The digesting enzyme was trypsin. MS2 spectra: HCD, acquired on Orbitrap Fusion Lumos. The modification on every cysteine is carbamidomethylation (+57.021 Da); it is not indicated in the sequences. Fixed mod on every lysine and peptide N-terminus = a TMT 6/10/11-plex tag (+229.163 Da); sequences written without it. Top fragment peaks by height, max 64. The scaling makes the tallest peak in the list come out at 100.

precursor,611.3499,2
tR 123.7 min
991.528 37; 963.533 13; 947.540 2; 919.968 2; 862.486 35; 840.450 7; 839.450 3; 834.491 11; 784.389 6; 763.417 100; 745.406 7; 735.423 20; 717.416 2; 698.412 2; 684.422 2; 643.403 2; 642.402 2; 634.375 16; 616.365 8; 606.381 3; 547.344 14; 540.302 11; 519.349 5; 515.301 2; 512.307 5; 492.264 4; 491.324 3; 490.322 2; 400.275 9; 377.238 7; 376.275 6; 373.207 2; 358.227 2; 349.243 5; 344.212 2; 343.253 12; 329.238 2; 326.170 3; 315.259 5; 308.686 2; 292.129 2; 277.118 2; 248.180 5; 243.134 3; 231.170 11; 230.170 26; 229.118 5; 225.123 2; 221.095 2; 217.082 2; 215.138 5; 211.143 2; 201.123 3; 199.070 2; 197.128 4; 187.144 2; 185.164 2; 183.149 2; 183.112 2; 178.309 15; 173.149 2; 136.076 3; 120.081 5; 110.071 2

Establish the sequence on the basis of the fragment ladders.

The neutral mass of the precursor (m/z 611.3499, 2+) is 1220.685 Da.

b series, reading in from the N-terminus, initial value a proton (1.007):
b1 343.253: +342.246 = L/I with the terminal +229.16
b2 400.275: +57.022 = G
b3 547.344: +147.069 = F
b4 634.375: +87.031 = S
b5 763.417: +129.042 = E
b6 862.486: +99.069 = V
b7 991.528: +129.042 = E
MH+ minus water minus the last b ion: 212.15 = a gap consistent with L/I + V

That gives LGFSEVE[212.15]; these steps do not settle the rest. I and L are not distinguished.

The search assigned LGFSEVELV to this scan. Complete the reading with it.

LV weighs 212.152, for the gap of 212.15.
The whole peptide comes to 1220.686 Da, against 1220.685 measured.

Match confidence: 99%
Ion assignments: 120.081 F immonium, 199.070 internal SE-H2O, 201.123 internal EV-CO, 215.138 internal EL-CO, 217.082 internal SE, 225.123 internal EL-H2O, 229.118 internal EV, 230.170 whole tag, 231.170 y2, 243.134 internal EL, 292.129 internal GFS, 315.259 a1, 343.253 b1, 400.275 b2, 519.349 a3, 547.344 b3, 606.381 a4, 616.365 b4-H2O, 634.375 b4, 735.423 a5, 745.406 b5-H2O, 763.417 b5, 834.491 a6, 862.486 b6, 963.533 a7, 991.528 b7